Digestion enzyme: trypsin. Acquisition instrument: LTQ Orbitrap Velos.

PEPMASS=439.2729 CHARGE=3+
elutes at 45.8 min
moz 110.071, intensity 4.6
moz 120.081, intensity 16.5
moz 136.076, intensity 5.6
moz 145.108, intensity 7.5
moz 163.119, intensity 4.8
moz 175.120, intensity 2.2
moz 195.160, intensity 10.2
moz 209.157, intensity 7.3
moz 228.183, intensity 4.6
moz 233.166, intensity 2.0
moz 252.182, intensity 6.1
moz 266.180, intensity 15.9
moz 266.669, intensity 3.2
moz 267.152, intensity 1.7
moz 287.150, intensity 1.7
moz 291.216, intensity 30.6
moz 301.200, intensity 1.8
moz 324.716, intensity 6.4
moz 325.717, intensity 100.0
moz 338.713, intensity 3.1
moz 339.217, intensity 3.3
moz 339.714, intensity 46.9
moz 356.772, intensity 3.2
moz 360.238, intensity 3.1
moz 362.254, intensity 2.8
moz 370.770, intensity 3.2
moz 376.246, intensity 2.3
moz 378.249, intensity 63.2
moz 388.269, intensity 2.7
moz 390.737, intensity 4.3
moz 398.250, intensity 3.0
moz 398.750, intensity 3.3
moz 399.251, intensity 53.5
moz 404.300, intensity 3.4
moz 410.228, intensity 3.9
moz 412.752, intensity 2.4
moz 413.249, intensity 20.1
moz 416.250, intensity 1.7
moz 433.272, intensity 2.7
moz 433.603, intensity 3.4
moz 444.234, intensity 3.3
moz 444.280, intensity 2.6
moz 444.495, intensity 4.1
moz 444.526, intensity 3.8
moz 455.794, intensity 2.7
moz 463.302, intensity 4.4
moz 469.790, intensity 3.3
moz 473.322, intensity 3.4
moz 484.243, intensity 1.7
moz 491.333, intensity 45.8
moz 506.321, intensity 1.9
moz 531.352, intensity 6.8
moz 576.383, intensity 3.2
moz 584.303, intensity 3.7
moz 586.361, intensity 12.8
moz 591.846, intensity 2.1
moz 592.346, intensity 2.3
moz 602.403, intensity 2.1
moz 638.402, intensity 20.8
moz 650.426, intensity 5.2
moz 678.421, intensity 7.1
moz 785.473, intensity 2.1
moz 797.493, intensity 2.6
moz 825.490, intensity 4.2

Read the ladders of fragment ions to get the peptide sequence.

Taking the precursor at m/z 439.2729 with its charge of 3+, we get a neutral mass of 1314.797 Da.

y series | from C-terminus | start H2O + H+ (19.018):
y1 291.216: +272.198 = K(+144.10)
y2 378.249: +87.033 = S
y3 491.333: +113.084 = L/I
y4 638.402: +147.069 = F
y5 785.473: +147.071 = F
From the last y ion to the whole peptide (MH+): 530.33 = a gap that may be K(+144.10) + N, after taking off the terminal +144.10 (this step gives no order)

The b series goes from the N-terminus, and its starting value is a proton (1.007):
b2 531.352: +530.345 = a gap that may be K(+144.10) + N, after taking off the terminal +144.10 (this step gives no order)
b3 678.421: +147.069 = F
b4 825.490: +147.069 = F
From the final b ion to the full peptide (MH+, water subtracted): 472.30 = unidentified residues

Putting the steps together: (530.345 Da)FFLSK[iTRAQ4plex]. This is not a full sequence. L stands for leucine or isoleucine, which have the same mass.

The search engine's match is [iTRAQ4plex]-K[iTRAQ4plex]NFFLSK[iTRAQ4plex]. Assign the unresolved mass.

530.345 Da is [iTRAQ4plex]-K[iTRAQ4plex]N, whose residues add up to 530.342.
Total: 1314.803 Da calculated, 1314.797 Da from the precursor.

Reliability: 99%
Peak annotations:
  291.216 y1
  378.249 y2
  491.333 y3
  638.402 y4
  785.473 y5
  209.157 b1²⁺
  531.352 b2
  266.180 b2²⁺
  678.421 b3
  339.714 b3²⁺
  825.490 b4
  413.249 b4²⁺
  469.790 b5²⁺
  360.238 y2-H2O
  473.322 y3-H2O
  650.426 a3
  797.493 a4
  433.272 prec-H2O³⁺
  433.603 prec-NH3³⁺
  120.081 imm(F)
  145.108 tag ion